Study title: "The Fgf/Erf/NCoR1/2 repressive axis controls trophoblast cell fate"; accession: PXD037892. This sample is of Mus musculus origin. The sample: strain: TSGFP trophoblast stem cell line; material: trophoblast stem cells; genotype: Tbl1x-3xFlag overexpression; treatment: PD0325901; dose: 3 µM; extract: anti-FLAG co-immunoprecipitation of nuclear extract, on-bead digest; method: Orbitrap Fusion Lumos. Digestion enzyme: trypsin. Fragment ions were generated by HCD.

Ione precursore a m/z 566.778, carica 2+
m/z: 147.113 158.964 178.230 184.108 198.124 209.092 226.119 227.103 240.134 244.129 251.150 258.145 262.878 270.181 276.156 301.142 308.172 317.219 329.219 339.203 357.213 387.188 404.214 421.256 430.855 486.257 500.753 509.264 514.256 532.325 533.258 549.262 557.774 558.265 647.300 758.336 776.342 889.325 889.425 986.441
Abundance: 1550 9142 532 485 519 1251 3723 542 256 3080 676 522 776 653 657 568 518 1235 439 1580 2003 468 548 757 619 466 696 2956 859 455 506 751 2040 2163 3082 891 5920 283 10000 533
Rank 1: DKLENEQEK
Confidence: 0.99
Modified residues: none | Theoretical neutral mass: 1131.5408 Da | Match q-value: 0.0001 | Protein match: PHD finger protein 14 (Phf14, Q9D4H9) | Neutral mass: 1131.541 Da
Peaks accounted for:
889.425  y7
776.342  y6
226.119  b2-H2O
647.300  y5
244.129  b2
509.264  y8^2
558.265  p-NH3^2
557.774  p-H2O^2
357.213  b3
339.203  b3-H2O
147.113  y1
758.336  y6-H2O
500.753  y8-NH3^2
276.156  y2
404.214  y3
227.103  b2-NH3
986.441  b8
258.145  y2-H2O
533.258  y4
387.188  y3-NH3
486.257  b4
329.219  a3